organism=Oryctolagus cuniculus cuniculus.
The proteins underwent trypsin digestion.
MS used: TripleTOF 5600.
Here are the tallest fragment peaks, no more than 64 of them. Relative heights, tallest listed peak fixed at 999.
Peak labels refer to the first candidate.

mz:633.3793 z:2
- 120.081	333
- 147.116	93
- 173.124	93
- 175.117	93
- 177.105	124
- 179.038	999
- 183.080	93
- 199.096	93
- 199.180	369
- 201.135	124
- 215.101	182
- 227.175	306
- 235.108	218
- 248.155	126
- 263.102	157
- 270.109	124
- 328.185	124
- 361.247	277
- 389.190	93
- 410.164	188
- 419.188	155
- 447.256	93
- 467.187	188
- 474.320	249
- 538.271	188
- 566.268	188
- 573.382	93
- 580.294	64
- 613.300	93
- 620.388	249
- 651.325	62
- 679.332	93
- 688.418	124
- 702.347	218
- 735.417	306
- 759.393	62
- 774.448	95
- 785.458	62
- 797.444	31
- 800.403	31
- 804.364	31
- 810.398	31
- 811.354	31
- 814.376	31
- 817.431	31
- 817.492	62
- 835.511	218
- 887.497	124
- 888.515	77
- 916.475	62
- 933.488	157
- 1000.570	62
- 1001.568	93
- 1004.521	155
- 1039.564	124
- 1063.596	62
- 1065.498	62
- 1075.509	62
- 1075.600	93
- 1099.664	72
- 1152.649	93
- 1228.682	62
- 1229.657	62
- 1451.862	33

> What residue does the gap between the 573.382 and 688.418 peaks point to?
The residue mass of aspartate (D) is 115.027, which matches the gap of 115.036.

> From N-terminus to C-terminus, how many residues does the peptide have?
Residue count: 11.

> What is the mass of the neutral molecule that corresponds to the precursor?
That works out to 1264.744 Da: (m/z − 1.00728) × 2.

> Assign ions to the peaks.
147.116 y1 +K, 248.155 y2 +T, 361.247 y3 +L, 474.320 y4 +I, 573.382 y5 +V, 688.418 y6 +D, 1039.564 y9 +GFF, 1152.649 y10 +L, 227.175 b2 +IL, 817.492 y7-H2O, 887.497 b8-H2O, 1000.570 b9-H2O, 199.180 a2, 328.185 internal-DVI, 467.187 internal-GFFD, 120.081 F immonium

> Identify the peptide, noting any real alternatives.
* ILGFFDVILTK	firm

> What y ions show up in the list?
y1, y2, y3, y4, y5, y6, y9 and y10.

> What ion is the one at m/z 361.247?
The peak at m/z 361.247 is the ion y3, which here means the last 3 residues (LTK), charge 1+.